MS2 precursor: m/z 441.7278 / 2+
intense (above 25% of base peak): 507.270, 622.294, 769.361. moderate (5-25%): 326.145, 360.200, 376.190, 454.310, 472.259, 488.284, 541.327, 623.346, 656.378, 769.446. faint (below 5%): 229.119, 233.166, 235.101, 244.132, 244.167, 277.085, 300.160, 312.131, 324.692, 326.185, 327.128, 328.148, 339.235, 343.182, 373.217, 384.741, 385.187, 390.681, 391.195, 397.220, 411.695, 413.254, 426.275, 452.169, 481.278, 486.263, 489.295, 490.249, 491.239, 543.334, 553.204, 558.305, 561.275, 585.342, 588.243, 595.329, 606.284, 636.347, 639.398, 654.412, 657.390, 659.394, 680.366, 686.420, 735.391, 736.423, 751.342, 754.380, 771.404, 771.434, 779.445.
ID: LFDFANR, probability 0.95
Mods: none; Matched intensity: 51%; Bond coverage: 4 of 6; Residues whose order the peaks leave open: A5-R7
Identified fragments: 360.200: y3 | 507.270: y4 | 622.294: y5 | 769.361: y6 | 385.187: y6²⁺ | 376.190: b3 | 490.249: y4-NH3 | 751.342: y6-H2O | 233.166: a2

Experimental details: The sample comes from Phocaeicola dorei CL02T00C15. The study asks how Bacteroides species change Clostridioides difficile toxin expression in mixed biofilms. Proteomics compares Phocaeicola (Bacteroides) dorei biofilms grown alone with biofilms co-cultured with C. difficile, three biological replicates each. Conditions of this sample: strain: CL02T00C15; medium: SAB+ broth. For digestion, trypsin was used. For these measurements the instrument was timsTOF Pro.